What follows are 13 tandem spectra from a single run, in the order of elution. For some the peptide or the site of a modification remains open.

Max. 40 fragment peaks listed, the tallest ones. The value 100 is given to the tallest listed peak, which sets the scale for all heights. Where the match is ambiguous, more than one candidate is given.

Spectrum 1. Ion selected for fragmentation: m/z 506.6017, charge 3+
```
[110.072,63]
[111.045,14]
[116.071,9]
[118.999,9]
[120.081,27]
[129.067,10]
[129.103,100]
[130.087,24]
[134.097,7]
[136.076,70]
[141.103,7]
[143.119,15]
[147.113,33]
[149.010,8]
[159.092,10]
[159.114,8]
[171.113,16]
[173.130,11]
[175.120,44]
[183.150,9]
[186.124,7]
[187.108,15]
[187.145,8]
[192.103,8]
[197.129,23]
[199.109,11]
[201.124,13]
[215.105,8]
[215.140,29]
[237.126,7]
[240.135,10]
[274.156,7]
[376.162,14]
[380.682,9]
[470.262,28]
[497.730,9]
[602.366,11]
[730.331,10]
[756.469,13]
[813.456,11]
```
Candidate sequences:
#1 EIYTPTSQKPPEK, probability 0.70
Measured neutral mass: 1516.783 Da
Fragment ions: 129.10 is y1-H2O; 130.09 is y1-NH3; 136.08 is imm. Y; 147.11 is y1; 187.11 is y3(2+); 215.14 is a2; 470.26 is y4; 813.46 is y7

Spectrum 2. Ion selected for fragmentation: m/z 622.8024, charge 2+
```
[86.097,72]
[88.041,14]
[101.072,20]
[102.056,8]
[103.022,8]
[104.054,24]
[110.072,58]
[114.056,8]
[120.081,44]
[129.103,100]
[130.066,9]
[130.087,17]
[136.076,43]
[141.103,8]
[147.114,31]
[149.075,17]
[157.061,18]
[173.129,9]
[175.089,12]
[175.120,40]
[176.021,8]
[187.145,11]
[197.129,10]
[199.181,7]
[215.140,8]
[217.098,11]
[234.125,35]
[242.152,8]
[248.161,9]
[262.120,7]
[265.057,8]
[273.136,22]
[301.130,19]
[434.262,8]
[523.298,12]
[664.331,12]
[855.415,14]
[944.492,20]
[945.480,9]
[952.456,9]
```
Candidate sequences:
#1 NFQGNSYSVTK, probability 0.90
Theoretical neutral mass: 1243.5833 Da | Error: +5.6 ppm | Bonds covered: 4 of 10 | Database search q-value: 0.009 | Measured neutral mass: 1243.590 Da
Fragment ions: 101.07 is imm. Q; 120.08 is imm. F; 129.10 is y1-H2O; 130.09 is y1-NH3; 136.08 is imm. Y; 147.11 is y1; 234.13 is a2; 248.16 is y2; 262.12 is b2; 434.26 is y4

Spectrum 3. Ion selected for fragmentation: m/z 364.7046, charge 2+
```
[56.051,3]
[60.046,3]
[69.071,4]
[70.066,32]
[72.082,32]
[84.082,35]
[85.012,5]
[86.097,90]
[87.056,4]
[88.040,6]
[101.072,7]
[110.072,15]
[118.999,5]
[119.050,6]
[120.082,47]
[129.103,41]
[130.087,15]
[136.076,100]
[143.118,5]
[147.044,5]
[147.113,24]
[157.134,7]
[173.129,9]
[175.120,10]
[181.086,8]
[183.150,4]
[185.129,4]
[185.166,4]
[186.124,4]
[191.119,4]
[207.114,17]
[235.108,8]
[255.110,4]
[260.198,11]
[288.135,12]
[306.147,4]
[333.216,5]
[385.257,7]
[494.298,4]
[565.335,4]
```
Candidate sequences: not identified
Measured neutral mass: 727.395 Da

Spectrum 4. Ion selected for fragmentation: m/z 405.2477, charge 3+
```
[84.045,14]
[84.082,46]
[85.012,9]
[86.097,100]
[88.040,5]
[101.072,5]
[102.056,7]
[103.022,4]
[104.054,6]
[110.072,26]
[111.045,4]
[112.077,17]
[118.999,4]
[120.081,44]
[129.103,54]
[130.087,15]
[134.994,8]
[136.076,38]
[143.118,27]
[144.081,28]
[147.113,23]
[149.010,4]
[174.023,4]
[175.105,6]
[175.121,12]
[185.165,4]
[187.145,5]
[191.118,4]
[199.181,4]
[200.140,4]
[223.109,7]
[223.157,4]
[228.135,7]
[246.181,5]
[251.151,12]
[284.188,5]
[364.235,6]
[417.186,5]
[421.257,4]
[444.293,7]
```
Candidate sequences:
#1 AKDEIINLAVK, probability 0.25
Measured neutral mass: 1212.721 Da
Fragment ions: 84.05 is imm. E-H2O; 84.08 is imm. K-NH3; 86.10 is imm. L/I; 88.04 is imm. D; 102.06 is imm. E; 129.10 is y1-H2O; 130.09 is y1-NH3; 147.11 is y1; 200.14 is b2; 246.18 is y2

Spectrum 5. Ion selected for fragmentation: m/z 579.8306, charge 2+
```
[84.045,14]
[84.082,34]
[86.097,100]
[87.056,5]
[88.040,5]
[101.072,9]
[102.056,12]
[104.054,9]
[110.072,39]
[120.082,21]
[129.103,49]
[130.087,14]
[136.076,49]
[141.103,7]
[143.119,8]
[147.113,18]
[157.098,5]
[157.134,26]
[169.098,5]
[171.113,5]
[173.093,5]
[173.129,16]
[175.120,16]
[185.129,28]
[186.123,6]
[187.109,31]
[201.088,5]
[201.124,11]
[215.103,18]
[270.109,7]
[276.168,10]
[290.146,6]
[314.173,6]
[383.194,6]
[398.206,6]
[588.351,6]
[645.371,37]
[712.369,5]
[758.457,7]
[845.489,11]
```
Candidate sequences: unidentified
Measured neutral mass: 1157.647 Da

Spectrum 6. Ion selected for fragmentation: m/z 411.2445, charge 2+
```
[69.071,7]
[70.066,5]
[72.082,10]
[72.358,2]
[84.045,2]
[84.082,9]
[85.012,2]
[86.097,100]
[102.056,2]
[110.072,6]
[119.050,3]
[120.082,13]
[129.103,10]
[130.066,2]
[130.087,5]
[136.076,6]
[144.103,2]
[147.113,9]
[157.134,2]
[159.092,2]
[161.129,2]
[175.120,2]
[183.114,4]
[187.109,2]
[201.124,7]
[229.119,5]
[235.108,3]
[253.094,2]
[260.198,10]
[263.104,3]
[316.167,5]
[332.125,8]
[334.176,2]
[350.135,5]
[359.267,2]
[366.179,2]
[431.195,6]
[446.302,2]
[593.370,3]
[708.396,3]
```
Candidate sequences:
#1 IDFSVIK, probability 0.95
Theoretical neutral mass: 820.4695 Da | Error: +6.1 ppm | Bonds covered: 6 of 6 | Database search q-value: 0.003 | Measured neutral mass: 820.474 Da
Fragment ions: 72.08 is imm. V; 84.08 is imm. K-NH3; 86.10 is imm. L/I; 120.08 is imm. F; 129.10 is y1-H2O; 130.09 is y1-NH3; 147.11 is y1; 187.11 is internal SV; 201.12 is a2; 229.12 is b2; 235.11 is internal FS; 260.20 is y2; 263.10 is internal DF; 316.17 is internal FSV-H2O; 332.13 is internal DFS-H2O; 334.18 is internal FSV; 350.14 is internal DFS; 359.27 is y3; 446.30 is y4; 593.37 is y5; 708.40 is y6

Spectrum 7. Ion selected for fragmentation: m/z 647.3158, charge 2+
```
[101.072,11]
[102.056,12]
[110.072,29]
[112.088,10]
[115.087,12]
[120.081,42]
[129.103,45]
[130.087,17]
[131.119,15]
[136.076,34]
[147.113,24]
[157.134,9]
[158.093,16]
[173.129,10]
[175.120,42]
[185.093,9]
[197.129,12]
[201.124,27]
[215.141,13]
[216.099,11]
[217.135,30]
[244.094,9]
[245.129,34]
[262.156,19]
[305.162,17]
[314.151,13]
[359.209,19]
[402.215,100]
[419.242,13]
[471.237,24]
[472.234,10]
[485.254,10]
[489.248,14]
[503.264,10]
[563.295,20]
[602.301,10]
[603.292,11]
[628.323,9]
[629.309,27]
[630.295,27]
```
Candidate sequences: no peptide assigned
Measured neutral mass: 1292.617 Da

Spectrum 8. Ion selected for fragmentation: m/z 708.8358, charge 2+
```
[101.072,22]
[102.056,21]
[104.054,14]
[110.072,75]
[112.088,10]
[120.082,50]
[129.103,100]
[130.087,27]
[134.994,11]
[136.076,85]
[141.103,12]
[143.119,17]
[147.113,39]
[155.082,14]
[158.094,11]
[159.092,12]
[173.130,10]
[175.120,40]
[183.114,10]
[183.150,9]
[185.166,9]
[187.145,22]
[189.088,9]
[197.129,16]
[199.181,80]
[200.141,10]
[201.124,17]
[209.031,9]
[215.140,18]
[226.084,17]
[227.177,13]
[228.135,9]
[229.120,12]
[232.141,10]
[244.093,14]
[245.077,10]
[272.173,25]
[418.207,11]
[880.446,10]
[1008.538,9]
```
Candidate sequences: none found
Measured neutral mass: 1415.657 Da

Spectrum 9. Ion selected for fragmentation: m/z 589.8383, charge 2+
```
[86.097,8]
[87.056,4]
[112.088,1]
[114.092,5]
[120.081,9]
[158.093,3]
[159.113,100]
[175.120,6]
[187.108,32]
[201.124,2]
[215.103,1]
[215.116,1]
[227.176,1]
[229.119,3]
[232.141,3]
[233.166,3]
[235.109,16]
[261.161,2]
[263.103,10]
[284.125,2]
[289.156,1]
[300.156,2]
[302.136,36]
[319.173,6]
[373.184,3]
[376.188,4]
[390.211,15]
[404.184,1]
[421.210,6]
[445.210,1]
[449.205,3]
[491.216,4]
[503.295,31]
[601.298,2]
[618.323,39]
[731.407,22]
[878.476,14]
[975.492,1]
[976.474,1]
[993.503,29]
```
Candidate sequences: no peptide assigned
Measured neutral mass: 1177.662 Da
Part of the spectrum fits: SVDFIDIASGR [z=2] - 175.12 is y1; 187.11 is b2; 232.14 is y2; 302.14 is b3; 319.17 is y3; 390.21 is y4; 449.21 is b4; 503.30 is y5; 618.32 is y6; 731.41 is y7; 878.48 is y8; 993.50 is y9

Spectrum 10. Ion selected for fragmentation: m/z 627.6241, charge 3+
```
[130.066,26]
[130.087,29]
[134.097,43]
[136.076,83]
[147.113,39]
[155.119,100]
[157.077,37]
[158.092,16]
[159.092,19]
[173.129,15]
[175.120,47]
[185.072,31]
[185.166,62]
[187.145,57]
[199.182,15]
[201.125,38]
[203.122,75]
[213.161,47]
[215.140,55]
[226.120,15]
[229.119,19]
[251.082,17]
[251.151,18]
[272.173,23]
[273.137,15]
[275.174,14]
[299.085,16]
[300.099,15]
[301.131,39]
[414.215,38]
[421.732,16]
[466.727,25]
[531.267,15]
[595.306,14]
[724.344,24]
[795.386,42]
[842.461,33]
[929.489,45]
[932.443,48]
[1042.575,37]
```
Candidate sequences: unassigned
Measured neutral mass: 1879.850 Da

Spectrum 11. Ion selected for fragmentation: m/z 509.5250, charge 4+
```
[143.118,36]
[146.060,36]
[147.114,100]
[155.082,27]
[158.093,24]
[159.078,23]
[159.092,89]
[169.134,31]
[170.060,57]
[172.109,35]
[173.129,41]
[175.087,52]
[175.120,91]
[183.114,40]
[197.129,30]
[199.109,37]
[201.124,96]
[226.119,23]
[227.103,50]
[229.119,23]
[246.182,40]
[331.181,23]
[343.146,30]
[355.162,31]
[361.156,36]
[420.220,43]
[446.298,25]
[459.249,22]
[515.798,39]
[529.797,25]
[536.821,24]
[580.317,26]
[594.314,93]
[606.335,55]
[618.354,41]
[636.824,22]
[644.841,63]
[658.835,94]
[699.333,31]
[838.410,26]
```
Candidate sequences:
#1 TGRPFRETLEEIC(+57.02)SIVK, probability 0.70
#2 TGRPFRETIEEIC(+57.02)SIVK, probability 0.30
I/L variants: identical fragment masses.
Measured neutral mass: 2034.071 Da
Fragment ions, taking the likeliest candidate: 147.11 is y1; 158.09 is b3(2+); 159.08 is b2; 246.18 is y2; 343.15 is internal IC(+57.02)S-H2O; 361.16 is internal IC(+57.02)S; 446.30 is y4; 529.80 is b9(2+); 594.31 is b10(2+); 606.34 is y5; 658.84 is b11(2+)

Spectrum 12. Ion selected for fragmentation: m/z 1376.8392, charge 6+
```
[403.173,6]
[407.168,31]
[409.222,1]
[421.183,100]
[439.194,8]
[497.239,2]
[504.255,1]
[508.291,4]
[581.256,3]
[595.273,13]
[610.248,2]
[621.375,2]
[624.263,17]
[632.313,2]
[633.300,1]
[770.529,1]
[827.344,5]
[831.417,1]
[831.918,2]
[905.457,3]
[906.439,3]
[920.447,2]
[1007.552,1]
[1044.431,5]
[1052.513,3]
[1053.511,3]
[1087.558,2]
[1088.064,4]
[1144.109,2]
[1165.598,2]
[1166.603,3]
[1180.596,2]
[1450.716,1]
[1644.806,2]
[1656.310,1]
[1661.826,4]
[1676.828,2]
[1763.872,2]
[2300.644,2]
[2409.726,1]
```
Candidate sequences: unassigned
Measured neutral mass: 8254.992 Da

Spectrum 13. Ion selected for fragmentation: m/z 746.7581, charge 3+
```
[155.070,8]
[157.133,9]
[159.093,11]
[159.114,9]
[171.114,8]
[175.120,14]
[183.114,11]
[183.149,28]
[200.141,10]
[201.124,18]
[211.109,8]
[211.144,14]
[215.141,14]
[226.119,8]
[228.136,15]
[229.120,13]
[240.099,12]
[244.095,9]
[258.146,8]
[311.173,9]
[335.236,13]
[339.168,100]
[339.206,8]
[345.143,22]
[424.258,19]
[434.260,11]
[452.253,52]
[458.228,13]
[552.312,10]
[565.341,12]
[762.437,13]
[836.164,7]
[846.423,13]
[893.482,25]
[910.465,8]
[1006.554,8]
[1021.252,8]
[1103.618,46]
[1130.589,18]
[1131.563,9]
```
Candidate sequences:
#1 (-17.03)-QVQLLTQDILPIMTNLSSLK, probability 0.90
Theoretical neutral mass: 2237.2341 Da | Error: +8.2 ppm | Bonds covered: 9 of 19 | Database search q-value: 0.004 | From protein: BatD (KsCSTR_19080, Q1Q2F8) | Measured neutral mass: 2237.252 Da
Fragment ions: 183.11 is a2; 183.15 is internal LP-CO; 200.14 is internal VQ-CO; 201.12 is internal LS; 211.11 is b2; 211.14 is internal LP; 215.14 is internal LT; 228.14 is internal VQ; 229.12 is internal DI; 244.10 is internal QD; 311.17 is a3; 339.17 is b3; 345.14 is internal TQD; 424.26 is a4; 434.26 is y4; 452.25 is b4; 458.23 is internal LTQD; 552.31 is y10(2+); 565.34 is b5; 762.44 is y7; 893.48 is y8; 1006.55 is y9; 1103.62 is y10

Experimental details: The study covers Candidatus Kuenenia stuttgartensis and Candidatus Brocadia sapporoensis. The sample: material: enrichment culture biomass. The peptides come from proteins digested with trypsin. The fragmentation method was HCD, and the measurements were made on Q Exactive.